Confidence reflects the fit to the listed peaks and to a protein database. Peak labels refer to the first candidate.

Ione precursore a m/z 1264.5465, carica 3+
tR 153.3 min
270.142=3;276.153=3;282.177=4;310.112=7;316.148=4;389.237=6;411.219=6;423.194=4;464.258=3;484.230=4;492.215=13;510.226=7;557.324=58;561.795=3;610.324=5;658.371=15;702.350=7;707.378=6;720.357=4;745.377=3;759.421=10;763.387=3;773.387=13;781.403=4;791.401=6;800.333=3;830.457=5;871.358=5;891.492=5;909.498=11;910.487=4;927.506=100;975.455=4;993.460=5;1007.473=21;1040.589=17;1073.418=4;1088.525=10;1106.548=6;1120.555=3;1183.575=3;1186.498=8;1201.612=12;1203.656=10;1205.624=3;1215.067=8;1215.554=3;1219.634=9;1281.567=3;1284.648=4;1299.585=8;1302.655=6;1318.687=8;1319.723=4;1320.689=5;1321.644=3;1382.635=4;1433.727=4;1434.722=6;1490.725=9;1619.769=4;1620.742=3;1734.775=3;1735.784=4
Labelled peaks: y2 276.153, y3 389.237, y5 557.324, y6 658.371, y7 759.421, y8 830.457, y9 927.506, y9²⁺ 464.258, y10 1040.589, y11 1203.656, y12 1318.687, y13 1433.727, y14 1490.725, y15 1619.769, y16 1734.775, b3 310.112, b4 423.194, b5 510.226, b7 720.357, b8 791.401, b10 993.460, b11 1106.548, b12 1219.634, b12²⁺ 610.324, b13 1320.689, b14 1434.722, y9-H2O 909.498, y9-NH3 910.487, b5-H2O 492.215, b7-H2O 702.350, b8-H2O 773.387, b10-H2O 975.455, b11-H2O 1088.525, b12-H2O 1201.612, b13-H2O 1302.655, int. PAT 270.142, int. PLA 282.177, int. DLS 316.148, int. PALE 411.219, y16 M+1 1735.784
Hits:
1) GHDLSPLASDILTNTS[Phospho]GS[Phospho]MDEGDDYLPATTPALEK | 0.20
2) GHDLS[Phospho]PLASDILTNTS[Phospho]GSMDEGDDYLPATTPALEK | 0.15
3) GHDLS[Phospho]PLASDILTNTSGS[Phospho]MDEGDDYLPATTPALEK | 0.10
4) GHDLSPLAS[Phospho]DILTNTS[Phospho]GSMDEGDDYLPATTPALEK | 0.10
Precursor neutral mass: 3790.618 Da

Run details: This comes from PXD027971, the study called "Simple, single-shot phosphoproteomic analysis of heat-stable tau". The study covers Macaca mulatta and Rattus norvegicus. Sample conditions: material: dorsolateral prefrontal cortex; time: 25.3 years of age; age group: aged; extract: heat-stable fraction, TiO2 phosphopeptide enrichment. Enzyme used for proteolysis: trypsin. The instrument was Q Exactive.